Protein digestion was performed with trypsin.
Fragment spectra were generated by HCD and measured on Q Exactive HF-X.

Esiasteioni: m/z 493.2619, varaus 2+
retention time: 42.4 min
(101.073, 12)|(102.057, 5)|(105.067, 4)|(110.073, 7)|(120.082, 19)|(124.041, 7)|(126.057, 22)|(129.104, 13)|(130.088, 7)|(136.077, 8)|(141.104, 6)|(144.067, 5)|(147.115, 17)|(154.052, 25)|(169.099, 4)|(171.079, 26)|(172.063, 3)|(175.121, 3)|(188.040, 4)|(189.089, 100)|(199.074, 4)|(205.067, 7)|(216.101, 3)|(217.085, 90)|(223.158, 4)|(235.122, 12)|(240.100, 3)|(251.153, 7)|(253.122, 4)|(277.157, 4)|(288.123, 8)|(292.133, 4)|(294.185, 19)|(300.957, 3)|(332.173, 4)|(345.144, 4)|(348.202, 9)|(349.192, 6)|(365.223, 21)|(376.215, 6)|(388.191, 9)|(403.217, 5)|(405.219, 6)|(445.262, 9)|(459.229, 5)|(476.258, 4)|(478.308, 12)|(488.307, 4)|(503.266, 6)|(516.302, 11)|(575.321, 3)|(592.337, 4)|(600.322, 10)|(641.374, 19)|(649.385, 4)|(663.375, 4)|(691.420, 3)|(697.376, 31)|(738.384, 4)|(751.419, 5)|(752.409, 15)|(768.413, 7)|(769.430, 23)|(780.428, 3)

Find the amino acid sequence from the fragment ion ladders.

Precursor at m/z 493.2619 and 2+, hence neutral mass 984.509 Da.

In the y series, reading runs from the C-terminus and begins at water plus a proton (19.018):
y1 147.115: +128.097 = K
y2 294.185: +147.070 = F
y3 365.223: +71.038 = A
y4 478.308: +113.085 = L/I
y5 641.374: +163.066 = Y
y6 769.430: +128.056 = Q
The gap from the last y ion to the whole peptide (MH+) is 216.09, which corresponds to possibly C + L/I, or D + T, or E + S

b ions, from the N-terminus, starting at a proton (1.007):
b2 217.085: +216.078 = possibly C + L/I, or D + T, or E + S
b3 345.144: +128.059 = Q

So far the sequence reads [gap 216.078]QYLAFK, with masses in place of the unread parts. I and L are not distinguished.

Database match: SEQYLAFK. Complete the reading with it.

216.078 Da is SE, whose residues add up to 216.075.
Its calculated mass is 984.492 Da, and the precursor gives 984.509.

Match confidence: almost certain, 99%
Peak annotations: 147.115 is y1, 294.185 is y2, 365.223 is y3, 478.308 is y4, 641.374 is y5, 769.430 is y6, 217.085 is b2, 345.144 is b3, 129.104 is y1-H2O, 130.088 is y1-NH3, 277.157 is y2-NH3, 752.409 is y6-NH3, 199.074 is b2-H2O, 189.089 is a2, 292.133 is QY internal, 405.219 is QYL internal, 476.258 is QYLA internal, 101.073 is imm Q, 102.057 is imm E, 120.082 is imm F, 136.077 is imm Y